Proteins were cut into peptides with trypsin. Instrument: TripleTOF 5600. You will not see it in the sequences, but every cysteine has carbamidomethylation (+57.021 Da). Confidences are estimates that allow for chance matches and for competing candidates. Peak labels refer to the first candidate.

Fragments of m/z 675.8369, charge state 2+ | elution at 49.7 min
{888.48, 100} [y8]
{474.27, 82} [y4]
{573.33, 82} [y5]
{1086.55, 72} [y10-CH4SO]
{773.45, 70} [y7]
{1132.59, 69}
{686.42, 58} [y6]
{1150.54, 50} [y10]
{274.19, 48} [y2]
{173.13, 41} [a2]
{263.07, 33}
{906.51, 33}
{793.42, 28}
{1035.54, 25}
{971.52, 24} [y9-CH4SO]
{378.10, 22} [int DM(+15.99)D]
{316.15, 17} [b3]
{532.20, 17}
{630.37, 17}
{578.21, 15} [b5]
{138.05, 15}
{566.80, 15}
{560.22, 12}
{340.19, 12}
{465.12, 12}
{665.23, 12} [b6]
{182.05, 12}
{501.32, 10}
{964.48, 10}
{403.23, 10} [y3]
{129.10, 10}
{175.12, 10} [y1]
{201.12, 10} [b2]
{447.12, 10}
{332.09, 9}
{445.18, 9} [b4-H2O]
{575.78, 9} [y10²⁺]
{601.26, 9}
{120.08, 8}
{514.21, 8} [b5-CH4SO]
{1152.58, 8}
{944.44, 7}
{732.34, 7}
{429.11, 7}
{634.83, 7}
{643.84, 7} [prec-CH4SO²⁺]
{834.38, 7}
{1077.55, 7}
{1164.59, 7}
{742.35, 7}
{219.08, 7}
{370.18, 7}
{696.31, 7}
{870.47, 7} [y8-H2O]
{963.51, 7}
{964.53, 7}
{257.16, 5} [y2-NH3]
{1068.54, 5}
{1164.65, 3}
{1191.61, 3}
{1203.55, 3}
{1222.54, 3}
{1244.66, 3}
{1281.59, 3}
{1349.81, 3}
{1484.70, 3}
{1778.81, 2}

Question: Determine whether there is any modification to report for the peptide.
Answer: The answer is yes: oxidation on M4.

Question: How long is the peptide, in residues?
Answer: 12 residues long.

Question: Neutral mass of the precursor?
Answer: A neutral mass of 1349.659 Da follows from (m/z − 1.00728) × 2.

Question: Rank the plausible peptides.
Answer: SLDM(+15.99)DSIVAEVR
P(correct): 0.90

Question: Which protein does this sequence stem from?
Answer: Keratin 8 (A0A8C1QWH9), residues 673 to 684; the same sequence is also encoded elsewhere (other genes: 7).

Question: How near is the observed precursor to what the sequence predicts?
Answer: Using the theoretical m/z of 675.8321, one obtains an error of +7.1 ppm.